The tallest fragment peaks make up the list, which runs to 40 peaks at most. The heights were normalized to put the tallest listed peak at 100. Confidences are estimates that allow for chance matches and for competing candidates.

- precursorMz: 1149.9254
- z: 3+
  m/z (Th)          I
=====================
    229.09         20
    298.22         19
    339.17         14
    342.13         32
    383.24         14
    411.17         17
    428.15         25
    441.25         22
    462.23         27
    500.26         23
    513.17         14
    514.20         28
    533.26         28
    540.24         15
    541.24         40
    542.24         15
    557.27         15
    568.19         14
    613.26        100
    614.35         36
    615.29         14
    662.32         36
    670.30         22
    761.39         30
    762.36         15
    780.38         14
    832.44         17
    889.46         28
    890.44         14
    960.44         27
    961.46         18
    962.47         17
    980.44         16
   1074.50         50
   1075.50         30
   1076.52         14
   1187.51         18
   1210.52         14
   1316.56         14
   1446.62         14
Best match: VGDPMLPDTNIGPLATPSILEELNAQVEASVEK, 90%
Mods: none; Molecular formula: C150H247N37O53S; Monoisotopic mass: 3446.7491 Da; Mass error: +1.5 ppm; Share of listed intensity explained: 56%; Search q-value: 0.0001; Protein: Aldehyde dehydrogenase (Tery_1926, Q113Z3); Position in protein: 291-323; Organism: Trichodesmium erythraeum; Neutral mass: 3446.754 Da; Stretches of unproven order: V1-M5, P7-G12, P13-I19, L20-E21, E22-L23, S30-K33
Assigned peaks: 462.23 is y4 | 500.26 is b5 | 533.26 is y5 | 613.26 is b6 | 614.35 is b6 isotope | 662.32 is y6 | 761.39 is y7 | 762.36 is y7 isotope | 780.38 is y14++ | 889.46 is y8 | 890.44 is y8 isotope | 960.44 is y9 | 961.46 is y9 isotope | 1074.50 is y10 | 1075.50 is y10 isotope | 1187.51 is y11 or b23++ | 1210.52 is b12 | 1316.56 is y12

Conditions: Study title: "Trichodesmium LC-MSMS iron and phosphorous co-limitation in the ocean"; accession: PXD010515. Material from Trichodesmium erythraeum IMS101 was analysed. Digestion enzyme: trypsin. The instrument was Orbitrap Fusion. Fragments were measured at unit resolution, so match them within 0.5 m/z.